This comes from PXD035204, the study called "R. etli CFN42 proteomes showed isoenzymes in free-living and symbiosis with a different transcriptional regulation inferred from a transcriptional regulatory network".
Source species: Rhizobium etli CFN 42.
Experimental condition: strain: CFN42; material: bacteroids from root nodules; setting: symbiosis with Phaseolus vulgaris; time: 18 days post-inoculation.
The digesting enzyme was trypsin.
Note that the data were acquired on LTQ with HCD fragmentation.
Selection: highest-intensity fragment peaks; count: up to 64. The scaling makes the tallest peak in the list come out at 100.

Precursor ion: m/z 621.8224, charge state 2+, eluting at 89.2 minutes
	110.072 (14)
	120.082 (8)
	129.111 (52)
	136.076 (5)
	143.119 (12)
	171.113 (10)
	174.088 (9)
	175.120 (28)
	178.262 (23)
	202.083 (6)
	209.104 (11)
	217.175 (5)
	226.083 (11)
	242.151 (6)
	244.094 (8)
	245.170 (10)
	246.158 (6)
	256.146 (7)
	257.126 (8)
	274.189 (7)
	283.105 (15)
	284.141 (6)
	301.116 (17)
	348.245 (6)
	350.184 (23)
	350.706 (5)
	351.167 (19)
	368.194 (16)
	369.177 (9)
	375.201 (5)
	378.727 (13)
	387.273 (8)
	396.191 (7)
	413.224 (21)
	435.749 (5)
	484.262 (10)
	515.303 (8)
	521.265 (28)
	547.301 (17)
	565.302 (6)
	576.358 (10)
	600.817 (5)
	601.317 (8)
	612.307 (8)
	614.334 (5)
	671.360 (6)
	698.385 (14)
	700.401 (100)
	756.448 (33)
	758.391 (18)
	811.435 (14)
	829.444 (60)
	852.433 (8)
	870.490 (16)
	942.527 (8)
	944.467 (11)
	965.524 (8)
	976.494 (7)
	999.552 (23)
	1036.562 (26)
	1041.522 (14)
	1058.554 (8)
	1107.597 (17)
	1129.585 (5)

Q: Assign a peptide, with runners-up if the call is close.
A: ENGIEPTDIVR
Assignment confidence: firm
Not ruled out: none

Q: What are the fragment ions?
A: y1 at 175.120, y2 at 274.189, y3 at 387.273, y6 at 700.401, y6++ at 350.706, y7 at 829.444, y8 at 942.527, y9 at 999.552, b2 at 244.094, b3 at 301.116, y7-H2O at 811.435, b2-H2O at 226.083, b3-H2O at 283.105, b4-H2O at 396.191

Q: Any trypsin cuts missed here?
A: None were missed.

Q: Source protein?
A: Chitooligosaccharide deacetylase (RHE_CH00942, Q2KBN3), residues 175 to 185.